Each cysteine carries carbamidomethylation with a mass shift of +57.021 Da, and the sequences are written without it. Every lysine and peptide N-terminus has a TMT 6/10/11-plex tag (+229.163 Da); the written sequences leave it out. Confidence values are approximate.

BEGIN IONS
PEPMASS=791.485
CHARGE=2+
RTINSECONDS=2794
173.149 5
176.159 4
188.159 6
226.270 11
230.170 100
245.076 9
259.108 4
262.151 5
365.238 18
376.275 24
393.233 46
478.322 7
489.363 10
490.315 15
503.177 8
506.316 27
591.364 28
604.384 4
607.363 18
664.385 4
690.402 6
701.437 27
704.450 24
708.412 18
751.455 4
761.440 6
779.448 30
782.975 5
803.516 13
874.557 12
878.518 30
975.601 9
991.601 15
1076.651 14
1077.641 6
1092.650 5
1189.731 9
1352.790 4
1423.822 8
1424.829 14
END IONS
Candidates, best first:
1. YLTTAVITNK, probability 99%
Chemical formula: C67[13C]8H126N14[15N]2O20
Protein: Eukaryotic translation initiation factor 3 subunit E (EIF3E, P60228)
Position in protein: 256-265
Precursor neutral mass: 1580.955 Da
Matched peaks:
376.275	y1
490.315	y2
591.364	y3
704.450	y4
803.516	y5
874.557	y6
975.601	y7
1076.651	y8
1189.731	y9
393.233	b1
506.316	b2
607.363	b3
708.412	b4
779.448	b5
878.518	b6
991.601	b7
1092.650	b8
690.402	b4-H2O
761.440	b5-H2O
365.238	a1
478.322	a2
751.455	a5
782.975	precursor-NH3++
230.170	whole tag

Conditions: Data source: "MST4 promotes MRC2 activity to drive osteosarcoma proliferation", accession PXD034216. Origin (species): Homo sapiens. The sample: strain: SaOS-2; material: osteosarcoma cells; tmt mix: MST4 overexpression and empty vector control, three replicates each. Protein digestion was performed with trypsin. Instrument = Orbitrap Fusion; fragmentation = HCD.